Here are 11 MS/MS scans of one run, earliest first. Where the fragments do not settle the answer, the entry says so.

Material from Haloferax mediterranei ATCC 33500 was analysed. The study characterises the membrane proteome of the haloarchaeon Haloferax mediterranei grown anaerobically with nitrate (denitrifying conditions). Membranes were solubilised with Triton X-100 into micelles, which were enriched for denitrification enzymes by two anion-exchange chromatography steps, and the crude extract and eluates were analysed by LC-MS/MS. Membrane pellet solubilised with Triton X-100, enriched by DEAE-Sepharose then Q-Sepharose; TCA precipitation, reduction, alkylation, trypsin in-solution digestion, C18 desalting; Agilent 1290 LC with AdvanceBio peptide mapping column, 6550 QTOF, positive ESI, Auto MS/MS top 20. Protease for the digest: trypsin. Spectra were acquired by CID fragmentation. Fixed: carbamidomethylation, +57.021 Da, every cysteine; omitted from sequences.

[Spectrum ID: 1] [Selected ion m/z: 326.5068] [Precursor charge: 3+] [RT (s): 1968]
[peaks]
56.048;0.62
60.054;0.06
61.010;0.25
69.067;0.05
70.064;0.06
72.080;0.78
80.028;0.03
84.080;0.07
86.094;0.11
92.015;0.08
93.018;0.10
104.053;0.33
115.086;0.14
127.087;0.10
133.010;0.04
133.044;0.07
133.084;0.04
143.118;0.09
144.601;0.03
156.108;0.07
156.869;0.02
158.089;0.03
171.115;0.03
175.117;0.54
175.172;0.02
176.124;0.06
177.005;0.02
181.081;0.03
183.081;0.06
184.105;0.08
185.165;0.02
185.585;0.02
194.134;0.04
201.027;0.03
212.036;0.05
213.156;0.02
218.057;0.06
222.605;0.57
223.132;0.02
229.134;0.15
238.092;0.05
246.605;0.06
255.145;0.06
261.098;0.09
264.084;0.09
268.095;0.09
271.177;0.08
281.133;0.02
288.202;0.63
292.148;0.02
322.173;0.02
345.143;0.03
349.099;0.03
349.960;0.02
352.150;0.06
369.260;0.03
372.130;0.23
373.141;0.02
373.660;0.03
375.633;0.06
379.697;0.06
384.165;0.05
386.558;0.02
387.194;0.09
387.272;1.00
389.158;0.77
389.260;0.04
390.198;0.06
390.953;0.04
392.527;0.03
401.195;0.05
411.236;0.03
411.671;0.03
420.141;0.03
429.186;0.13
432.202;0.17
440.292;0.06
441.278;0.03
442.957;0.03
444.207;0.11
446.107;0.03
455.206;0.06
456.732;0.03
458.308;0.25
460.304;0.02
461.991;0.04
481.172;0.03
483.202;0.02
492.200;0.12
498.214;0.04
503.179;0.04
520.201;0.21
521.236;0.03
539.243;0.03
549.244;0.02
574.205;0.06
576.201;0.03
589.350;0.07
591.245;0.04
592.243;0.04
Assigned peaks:
* 387.272 = y3
* 72.080 = V immonium
* 389.158 = b3
* 288.202 = y2
* 175.117 = y1
* 104.053 = M immonium
* 458.308 = y4
* 372.130 = b3-17
* 520.201 = b4
* 86.094 = L/I immonium
* 143.118 = AV-28 internal
* 271.177 = y2-17
* 589.350 = y5
* 133.044 = C(cam) immonium
* 574.205 = b5-17
* 591.245 = b5
* 503.179 = b4-17
* 158.089 = y1-17
* 441.278 = y4-17
* 349.099 = GCM internal
* 171.115 = AV internal
* 369.260 = y3-18
Peptide call: K[Carbamyl]GCMAVIR
Assignment confidence: 0.75
Next best: [Carbamyl]-KGCMAVIR (0.10)
Source protein: Copper-containing nitrite reductase (aniA, I3R6L2)
Position in protein: 337-344

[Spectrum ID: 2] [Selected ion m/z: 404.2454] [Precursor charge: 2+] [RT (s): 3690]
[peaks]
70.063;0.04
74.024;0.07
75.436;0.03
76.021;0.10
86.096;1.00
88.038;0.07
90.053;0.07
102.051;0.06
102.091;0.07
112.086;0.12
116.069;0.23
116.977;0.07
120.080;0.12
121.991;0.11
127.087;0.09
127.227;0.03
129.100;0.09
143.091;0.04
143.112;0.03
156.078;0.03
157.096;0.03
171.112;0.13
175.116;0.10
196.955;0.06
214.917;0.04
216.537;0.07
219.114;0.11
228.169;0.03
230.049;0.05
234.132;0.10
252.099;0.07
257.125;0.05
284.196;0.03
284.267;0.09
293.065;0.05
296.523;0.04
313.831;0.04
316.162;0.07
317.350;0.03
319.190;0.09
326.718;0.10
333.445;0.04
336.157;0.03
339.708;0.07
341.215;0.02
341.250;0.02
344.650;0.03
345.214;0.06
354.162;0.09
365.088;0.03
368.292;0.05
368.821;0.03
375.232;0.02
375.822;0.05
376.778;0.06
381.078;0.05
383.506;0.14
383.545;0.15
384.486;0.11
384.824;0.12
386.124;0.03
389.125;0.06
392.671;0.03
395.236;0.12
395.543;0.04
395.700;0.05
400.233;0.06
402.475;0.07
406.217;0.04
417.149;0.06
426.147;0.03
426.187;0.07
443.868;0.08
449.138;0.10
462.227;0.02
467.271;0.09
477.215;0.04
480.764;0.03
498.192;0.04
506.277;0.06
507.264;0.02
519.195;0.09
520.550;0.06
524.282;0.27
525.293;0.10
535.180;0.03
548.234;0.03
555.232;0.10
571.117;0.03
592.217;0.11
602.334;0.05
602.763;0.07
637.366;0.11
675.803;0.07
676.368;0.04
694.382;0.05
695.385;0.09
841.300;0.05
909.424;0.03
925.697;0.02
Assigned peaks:
* 86.096 = L/I immonium
* 524.282 = y5
* 171.112 = b2
* 395.236 = prec-18(2+)
* 637.366 = y6
* 234.132 = y4(2+)
* 319.190 = y6(2+)
* 506.277 = y5-18
* 257.125 = y2
* 694.382 = y7
* 676.368 = y7-18
* 70.063 = P immonium
* 284.196 = b3
* 341.215 = b4
Peptide call: LGLGPLHT
Assignment confidence: 0.90
Formula: C37H62N10O10
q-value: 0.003
Source protein: Nitrous-oxide reductase (nosZ, I3R9L6)
Position in protein: 409-416

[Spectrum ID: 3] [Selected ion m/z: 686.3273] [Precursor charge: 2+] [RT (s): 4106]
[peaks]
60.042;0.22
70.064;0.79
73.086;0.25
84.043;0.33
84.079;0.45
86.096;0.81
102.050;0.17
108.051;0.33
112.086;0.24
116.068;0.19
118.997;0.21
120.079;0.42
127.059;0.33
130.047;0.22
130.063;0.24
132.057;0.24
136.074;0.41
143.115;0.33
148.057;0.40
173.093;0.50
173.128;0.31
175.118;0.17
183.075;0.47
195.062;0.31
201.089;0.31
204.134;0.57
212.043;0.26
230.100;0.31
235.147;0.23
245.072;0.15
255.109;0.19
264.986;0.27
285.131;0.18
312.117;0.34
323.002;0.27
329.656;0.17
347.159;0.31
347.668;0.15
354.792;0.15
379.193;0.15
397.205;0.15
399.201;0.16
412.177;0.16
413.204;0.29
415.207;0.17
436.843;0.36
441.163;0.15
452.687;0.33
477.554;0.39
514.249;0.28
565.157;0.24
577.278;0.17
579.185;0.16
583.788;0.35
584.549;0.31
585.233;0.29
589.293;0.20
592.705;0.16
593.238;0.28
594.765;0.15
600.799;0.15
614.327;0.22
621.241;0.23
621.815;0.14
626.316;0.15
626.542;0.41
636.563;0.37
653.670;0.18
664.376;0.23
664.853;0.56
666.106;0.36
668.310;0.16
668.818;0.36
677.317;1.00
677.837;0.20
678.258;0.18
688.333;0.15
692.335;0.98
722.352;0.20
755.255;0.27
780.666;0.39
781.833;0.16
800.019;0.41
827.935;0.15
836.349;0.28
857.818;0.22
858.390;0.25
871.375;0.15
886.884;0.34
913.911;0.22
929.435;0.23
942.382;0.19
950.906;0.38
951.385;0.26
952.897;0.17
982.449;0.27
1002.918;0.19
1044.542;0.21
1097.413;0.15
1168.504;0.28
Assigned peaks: no assignments
Peptide call: not identified

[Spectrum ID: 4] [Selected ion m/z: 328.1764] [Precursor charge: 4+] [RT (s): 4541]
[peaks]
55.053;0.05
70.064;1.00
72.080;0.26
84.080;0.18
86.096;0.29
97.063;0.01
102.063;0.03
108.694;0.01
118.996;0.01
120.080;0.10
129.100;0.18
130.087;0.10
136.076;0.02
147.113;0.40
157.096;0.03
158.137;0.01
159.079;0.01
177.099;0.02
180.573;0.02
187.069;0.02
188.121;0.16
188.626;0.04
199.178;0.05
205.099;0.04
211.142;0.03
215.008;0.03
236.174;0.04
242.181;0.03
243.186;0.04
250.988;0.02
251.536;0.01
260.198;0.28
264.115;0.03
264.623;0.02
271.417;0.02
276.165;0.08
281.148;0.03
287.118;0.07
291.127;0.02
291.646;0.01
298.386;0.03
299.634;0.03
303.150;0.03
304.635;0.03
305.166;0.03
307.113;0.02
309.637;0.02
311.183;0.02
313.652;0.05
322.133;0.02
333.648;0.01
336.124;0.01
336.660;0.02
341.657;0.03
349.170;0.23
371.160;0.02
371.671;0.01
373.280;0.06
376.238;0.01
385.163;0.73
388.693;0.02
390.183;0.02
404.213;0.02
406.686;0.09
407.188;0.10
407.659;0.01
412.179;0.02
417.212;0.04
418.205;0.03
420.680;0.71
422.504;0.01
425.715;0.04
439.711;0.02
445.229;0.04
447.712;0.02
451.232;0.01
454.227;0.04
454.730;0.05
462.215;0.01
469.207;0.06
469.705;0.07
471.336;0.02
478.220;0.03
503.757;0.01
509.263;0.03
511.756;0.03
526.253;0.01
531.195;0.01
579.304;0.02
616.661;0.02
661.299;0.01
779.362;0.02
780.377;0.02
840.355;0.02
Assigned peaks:
* 70.064 = P immonium
* 147.113 = y1
* 86.096 = L/I immonium
* 260.198 = y2
* 72.080 = V immonium
* 84.080 = K-17 immonium
* 129.100 = a2
* 130.087 = y1-17
* 120.080 = F immonium
* 276.165 = a3
* 373.280 = y3
* 417.212 = y8-17(2+)
* 445.229 = y9-18(2+)
* 425.715 = y8(2+)
* 454.227 = y9(2+)
* 211.142 = PL internal
* 157.096 = b2
* 840.355 = b9
* 388.693 = y7-17(2+)
* 503.757 = y10(2+)
Peptide call: VGFVGGVDAPLIK with a calcium ion in place of two protons (+37.947 Da); the site is not settled
Assignment confidence: 0.90
Source protein: ABC transporter (HFX_1477, I3R4M5)
Position in protein: 196-208

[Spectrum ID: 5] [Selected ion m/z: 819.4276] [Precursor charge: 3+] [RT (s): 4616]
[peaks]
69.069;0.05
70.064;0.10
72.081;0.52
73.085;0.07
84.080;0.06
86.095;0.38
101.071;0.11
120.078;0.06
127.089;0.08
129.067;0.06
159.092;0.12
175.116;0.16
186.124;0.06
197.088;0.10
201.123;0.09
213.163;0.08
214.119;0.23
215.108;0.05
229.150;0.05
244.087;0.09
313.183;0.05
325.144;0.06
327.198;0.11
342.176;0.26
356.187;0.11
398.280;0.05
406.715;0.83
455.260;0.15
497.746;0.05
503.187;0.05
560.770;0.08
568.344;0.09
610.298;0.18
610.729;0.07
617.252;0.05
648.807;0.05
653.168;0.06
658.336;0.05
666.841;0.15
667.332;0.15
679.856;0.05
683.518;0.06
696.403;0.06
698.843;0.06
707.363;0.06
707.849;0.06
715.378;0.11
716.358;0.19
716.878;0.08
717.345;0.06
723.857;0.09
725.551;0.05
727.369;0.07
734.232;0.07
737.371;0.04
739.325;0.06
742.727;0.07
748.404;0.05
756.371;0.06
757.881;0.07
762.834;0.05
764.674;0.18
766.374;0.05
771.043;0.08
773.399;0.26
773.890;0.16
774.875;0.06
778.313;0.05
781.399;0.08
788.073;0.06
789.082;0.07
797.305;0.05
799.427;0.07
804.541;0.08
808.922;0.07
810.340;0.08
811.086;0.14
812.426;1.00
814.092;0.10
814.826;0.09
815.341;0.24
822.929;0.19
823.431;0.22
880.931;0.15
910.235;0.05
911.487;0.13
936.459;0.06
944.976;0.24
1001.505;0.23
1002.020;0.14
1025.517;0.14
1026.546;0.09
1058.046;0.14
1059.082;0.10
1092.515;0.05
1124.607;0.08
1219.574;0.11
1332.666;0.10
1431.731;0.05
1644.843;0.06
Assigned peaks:
* 812.426 = y7
* 406.715 = y7(2+)
* 72.081 = V immonium
* 86.095 = L/I immonium
* 342.176 = b3
* 944.976 = y17(2+)
* 214.119 = b2
* 1001.505 = y18(2+)
* 175.116 = y1
* 880.931 = y16(2+)
* 455.260 = b4
* 1058.046 = y19(2+)
* 1025.517 = y9
* 911.487 = y8
* 327.198 = IVN internal
* 1219.574 = b11
* 101.071 = Q immonium
* 715.378 = y6
* 1332.666 = b12
* 197.088 = b2-17
* 70.064 = P immonium
* 568.344 = b5
* 1124.607 = y10
* 73.085 = V immonium iso1
* 696.403 = b6
* 1644.843 = b15
* 325.144 = b3-17
* 936.459 = y17-17(2+)
* 186.124 = a2
* 1431.731 = b13
* 313.183 = VNV internal
Peptide call: VNQLLQGETDVIVNVPPQEVSR + a sodium ion in place of a proton (+21.982 Da) (site open)
Assignment confidence: 0.90
Source protein: ABC-type dipeptide/oligopeptide/nickel transport system, substrate binding protein (dppA, I3R7C1)
Position in protein: 266-287

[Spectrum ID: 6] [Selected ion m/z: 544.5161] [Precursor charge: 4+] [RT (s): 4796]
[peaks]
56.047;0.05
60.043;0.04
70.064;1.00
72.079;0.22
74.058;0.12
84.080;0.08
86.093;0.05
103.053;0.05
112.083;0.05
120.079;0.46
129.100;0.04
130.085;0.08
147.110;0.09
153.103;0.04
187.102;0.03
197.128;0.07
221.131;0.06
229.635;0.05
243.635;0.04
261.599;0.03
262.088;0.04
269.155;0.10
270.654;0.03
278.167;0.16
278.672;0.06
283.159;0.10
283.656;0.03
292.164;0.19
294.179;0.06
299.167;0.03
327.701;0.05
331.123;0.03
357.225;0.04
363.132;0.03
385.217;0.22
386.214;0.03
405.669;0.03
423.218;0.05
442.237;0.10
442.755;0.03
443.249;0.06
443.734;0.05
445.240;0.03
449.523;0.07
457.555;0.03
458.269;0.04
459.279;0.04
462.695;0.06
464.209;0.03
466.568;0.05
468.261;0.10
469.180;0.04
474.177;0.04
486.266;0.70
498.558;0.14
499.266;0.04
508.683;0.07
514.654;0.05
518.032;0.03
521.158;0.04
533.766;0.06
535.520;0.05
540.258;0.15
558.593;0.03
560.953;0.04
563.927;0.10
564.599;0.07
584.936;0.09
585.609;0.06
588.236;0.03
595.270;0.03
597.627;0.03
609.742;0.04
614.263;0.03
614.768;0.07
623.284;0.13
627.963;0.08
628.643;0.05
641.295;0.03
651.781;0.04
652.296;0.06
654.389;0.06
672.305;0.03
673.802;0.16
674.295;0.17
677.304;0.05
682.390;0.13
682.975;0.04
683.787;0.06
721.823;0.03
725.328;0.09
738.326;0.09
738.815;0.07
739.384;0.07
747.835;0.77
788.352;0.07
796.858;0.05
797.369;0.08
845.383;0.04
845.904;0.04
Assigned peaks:
* 70.064 = P immonium
* 486.266 = b4
* 120.079 = b2-17(2+)
* 72.079 = V immonium
* 385.217 = b3
* 292.164 = b5(2+)
* 673.802 = y12(2+)
* 540.258 = prec-17(4+)
* 682.390 = b6
* 623.284 = y11(2+)
* 283.159 = b5-18(2+)
* 468.261 = b4-18
* 738.326 = y13-18(2+)
* 147.110 = y1
* 84.080 = K-17 immonium
* 130.085 = y1-17
* 614.768 = y11-17(2+)
* 788.352 = y14-17(2+)
* 197.128 = PV internal
* 738.815 = y13-17(2+)
* 294.179 = y2
* 654.389 = a6
* 423.218 = y3
* 796.858 = y14(2+)
* 845.383 = y15(2+)
* 129.100 = y1-18
* 60.043 = S immonium
* 458.269 = a4
* 357.225 = a3
* 243.635 = b4(2+)
* 614.263 = y11-18(2+)
* 445.240 = TPVF internal
Peptide call: RVETPVFTSVGNVVNDEFK with a calcium ion in place of two protons (+37.947 Da) (unlocalised)
Assignment confidence: 0.40

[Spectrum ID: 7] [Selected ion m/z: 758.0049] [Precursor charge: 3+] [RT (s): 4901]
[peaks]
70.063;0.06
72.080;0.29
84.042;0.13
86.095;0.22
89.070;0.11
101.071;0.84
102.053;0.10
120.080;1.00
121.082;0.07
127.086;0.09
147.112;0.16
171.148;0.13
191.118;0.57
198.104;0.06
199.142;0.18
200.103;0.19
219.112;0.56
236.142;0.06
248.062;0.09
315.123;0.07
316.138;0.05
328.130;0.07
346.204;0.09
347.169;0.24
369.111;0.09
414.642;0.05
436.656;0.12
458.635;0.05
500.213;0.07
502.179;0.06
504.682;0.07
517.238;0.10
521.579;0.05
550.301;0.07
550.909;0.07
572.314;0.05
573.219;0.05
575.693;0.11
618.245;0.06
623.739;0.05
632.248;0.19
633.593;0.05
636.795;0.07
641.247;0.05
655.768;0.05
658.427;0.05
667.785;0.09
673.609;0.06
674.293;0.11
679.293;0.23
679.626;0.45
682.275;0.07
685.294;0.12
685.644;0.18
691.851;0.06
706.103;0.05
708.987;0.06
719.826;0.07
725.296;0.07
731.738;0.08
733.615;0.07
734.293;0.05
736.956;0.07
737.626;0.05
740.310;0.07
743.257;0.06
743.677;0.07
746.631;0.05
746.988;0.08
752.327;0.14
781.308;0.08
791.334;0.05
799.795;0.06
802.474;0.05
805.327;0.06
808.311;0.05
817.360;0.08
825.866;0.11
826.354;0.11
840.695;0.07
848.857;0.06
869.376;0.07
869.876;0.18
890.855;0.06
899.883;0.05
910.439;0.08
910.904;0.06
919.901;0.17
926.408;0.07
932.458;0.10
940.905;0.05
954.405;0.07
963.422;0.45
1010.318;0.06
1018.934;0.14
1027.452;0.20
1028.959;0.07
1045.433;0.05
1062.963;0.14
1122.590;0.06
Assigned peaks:
* 120.080 = F immonium
* 101.071 = Q immonium
* 191.118 = a2
* 219.112 = b2
* 963.422 = y17(2+)
* 72.080 = V immonium
* 347.169 = b3
* 86.095 = L/I immonium
* 1027.452 = y18(2+)
* 200.103 = AQ internal
* 919.901 = y16(2+)
* 147.112 = y1
* 752.327 = prec-17(3+)
* 1062.963 = y19(2+)
* 1018.934 = y18-17(2+)
* 685.294 = y18(3+)
* 825.866 = y14(2+)
* 517.238 = b5-18
* 346.204 = y3
* 910.439 = y8
* 817.360 = y14-17(2+)
* 719.826 = y12(2+)
* 550.301 = y5
* 121.082 = F immonium iso1
* 954.405 = y17-18(2+)
* 869.376 = y15(2+)
* 70.063 = P immonium
* 910.904 = y16-18(2+)
* 1122.590 = y10
Peptide call: FAQSTSPDYDLVSCIGFAQK with a calcium ion in place of two protons (+37.947 Da); the site is not settled
Assignment confidence: 0.90
Source protein: ABC transporter (HFX_1477, I3R4M5)
Position in protein: 109-128

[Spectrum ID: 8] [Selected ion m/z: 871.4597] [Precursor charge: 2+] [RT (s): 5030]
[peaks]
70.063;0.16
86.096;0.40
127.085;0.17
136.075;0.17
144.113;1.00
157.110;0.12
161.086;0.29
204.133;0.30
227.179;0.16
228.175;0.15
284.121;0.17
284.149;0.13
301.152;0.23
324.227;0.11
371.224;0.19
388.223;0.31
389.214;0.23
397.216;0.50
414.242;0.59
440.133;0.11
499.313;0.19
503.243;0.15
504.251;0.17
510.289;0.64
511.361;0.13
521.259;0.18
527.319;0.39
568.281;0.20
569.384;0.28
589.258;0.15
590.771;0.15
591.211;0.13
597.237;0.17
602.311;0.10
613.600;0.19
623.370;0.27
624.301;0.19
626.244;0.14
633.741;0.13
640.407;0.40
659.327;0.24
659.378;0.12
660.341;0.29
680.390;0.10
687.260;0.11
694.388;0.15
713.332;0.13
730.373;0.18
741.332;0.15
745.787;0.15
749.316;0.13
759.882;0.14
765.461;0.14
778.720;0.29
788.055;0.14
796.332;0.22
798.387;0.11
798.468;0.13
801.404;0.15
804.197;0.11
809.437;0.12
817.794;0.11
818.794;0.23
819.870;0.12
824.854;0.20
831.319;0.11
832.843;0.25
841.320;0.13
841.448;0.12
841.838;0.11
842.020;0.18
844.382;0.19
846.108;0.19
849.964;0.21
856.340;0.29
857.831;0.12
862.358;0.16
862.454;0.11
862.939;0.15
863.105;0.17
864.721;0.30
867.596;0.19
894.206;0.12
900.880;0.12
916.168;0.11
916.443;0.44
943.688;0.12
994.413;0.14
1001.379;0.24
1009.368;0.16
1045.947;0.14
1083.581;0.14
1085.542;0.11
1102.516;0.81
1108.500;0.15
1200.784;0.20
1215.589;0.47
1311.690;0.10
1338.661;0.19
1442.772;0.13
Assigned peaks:
* 144.113 = a1
* 1102.516 = y11
* 510.289 = b4-17
* 414.242 = b3
* 397.216 = b3-17
* 1215.589 = y12
* 916.443 = y10
* 86.096 = L/I immonium
* 640.407 = b5
* 527.319 = b4
* 388.223 = y4
* 204.133 = y2
* 623.370 = b5-17
* 659.327 = y7
* 301.152 = b2
* 730.373 = y8
* 284.121 = b2-17
* 70.063 = P immonium
* 503.243 = y5
* 801.404 = y9
* 862.939 = prec-17(2+)
* 1083.581 = b9
* 862.454 = prec-18(2+)
* 602.311 = y6
Peptide call: K[Carbamyl]ELLIWDAAGVDPSGK
Assignment confidence: 0.85
Formula: C78H124N20O25

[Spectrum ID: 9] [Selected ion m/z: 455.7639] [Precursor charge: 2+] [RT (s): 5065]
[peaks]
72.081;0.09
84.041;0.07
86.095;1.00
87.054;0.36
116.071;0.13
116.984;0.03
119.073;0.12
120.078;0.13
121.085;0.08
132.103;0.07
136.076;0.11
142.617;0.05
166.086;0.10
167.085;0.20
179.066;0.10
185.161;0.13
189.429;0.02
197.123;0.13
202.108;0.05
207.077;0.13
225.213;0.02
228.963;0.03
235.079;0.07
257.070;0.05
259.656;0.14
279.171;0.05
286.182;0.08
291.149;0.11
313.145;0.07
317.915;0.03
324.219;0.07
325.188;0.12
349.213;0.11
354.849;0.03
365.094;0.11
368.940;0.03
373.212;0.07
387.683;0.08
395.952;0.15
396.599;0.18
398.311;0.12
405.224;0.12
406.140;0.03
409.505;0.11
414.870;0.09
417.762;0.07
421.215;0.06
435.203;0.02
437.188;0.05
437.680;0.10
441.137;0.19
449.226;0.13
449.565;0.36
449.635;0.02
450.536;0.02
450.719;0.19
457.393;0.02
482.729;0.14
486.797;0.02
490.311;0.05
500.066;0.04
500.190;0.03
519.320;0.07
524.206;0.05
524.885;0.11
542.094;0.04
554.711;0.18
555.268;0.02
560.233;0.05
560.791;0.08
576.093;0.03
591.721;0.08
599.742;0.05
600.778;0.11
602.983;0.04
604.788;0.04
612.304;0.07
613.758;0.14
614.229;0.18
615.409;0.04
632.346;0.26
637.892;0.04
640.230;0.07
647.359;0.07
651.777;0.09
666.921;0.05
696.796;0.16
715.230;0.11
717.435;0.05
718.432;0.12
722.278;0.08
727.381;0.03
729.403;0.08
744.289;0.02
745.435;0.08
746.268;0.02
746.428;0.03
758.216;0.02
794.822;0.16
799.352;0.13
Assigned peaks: no assignments
Peptide call: unidentified

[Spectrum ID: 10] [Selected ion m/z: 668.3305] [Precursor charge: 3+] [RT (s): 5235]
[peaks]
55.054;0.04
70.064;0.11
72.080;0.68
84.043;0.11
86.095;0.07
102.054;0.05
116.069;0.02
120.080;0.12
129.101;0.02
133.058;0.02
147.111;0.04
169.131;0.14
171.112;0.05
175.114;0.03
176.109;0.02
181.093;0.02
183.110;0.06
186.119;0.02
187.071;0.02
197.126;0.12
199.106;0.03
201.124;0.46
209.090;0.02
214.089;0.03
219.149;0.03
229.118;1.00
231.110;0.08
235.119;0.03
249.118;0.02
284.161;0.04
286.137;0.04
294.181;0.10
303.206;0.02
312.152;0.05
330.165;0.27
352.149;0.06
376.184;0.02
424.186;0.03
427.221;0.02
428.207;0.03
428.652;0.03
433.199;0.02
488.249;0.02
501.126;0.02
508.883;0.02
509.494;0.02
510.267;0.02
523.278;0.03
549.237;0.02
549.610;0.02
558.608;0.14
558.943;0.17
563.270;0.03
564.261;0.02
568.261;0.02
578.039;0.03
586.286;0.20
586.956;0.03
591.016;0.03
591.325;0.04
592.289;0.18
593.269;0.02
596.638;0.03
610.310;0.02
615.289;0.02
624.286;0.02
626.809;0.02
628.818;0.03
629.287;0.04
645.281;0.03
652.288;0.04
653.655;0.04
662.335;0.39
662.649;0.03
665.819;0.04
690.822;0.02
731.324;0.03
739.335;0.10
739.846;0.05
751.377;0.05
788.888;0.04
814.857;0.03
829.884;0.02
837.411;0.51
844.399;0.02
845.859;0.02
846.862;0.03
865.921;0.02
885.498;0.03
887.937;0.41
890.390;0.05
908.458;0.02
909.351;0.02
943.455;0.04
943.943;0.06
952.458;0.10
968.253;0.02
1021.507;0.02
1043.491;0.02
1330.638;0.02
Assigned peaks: no assignments
Peptide call: unknown

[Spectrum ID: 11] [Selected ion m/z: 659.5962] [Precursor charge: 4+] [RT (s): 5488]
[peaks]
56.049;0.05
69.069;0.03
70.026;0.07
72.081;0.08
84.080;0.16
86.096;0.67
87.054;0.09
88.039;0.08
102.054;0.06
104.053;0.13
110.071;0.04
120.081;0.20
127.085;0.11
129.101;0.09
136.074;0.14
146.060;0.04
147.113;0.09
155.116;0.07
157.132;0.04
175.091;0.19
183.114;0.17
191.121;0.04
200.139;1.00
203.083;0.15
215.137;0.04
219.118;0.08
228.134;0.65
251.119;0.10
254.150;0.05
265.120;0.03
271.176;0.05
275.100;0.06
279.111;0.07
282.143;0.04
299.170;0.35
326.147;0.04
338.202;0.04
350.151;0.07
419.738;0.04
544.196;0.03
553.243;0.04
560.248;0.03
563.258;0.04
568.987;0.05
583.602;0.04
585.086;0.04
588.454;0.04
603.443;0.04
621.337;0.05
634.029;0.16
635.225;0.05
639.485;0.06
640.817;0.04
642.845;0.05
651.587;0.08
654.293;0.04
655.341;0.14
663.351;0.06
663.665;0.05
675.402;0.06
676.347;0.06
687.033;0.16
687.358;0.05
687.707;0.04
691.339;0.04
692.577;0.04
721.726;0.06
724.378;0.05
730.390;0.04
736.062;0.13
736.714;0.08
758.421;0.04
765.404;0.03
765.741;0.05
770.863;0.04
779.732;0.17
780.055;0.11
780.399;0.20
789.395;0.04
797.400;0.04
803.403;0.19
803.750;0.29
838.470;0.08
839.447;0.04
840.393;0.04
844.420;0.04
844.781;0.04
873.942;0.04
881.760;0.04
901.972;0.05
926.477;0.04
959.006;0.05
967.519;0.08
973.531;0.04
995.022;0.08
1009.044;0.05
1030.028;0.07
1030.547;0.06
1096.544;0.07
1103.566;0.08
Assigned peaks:
* 200.139 = a2
* 86.096 = L/I immonium
* 228.134 = b2
* 299.170 = b3
* 120.081 = F immonium
* 803.403 = y22(3+)
* 175.091 = AM-28 internal
* 779.732 = y21(3+)
* 687.033 = y19(3+)
* 84.080 = K-17 immonium
* 203.083 = AM internal
* 136.074 = Y immonium
* 655.341 = prec-17(4+)
* 104.053 = M immonium
* 736.062 = y20(3+)
* 129.101 = y1-18
* 87.054 = a1
* 147.113 = y1
* 1103.566 = y20(2+)
* 838.470 = y7
* 72.081 = V immonium
* 967.519 = y8
* 350.151 = AMF internal
* 1030.028 = y19(2+)
* 1096.544 = y9
* 675.402 = y6
* 676.347 = y12(2+)
* 102.054 = E immonium
* 663.351 = y18(3+)
* 271.176 = a3
* 959.006 = y17(2+)
* 110.071 = H immonium
* 282.143 = b3-17
* 338.202 = y6(2+)
* 419.738 = y7(2+)
* 873.942 = y15(2+)
* 560.248 = b5-17
Peptide call: NLAMFAAAVHSK[Carbamyl]AAIEEYGTELKK
Assignment confidence: 0.55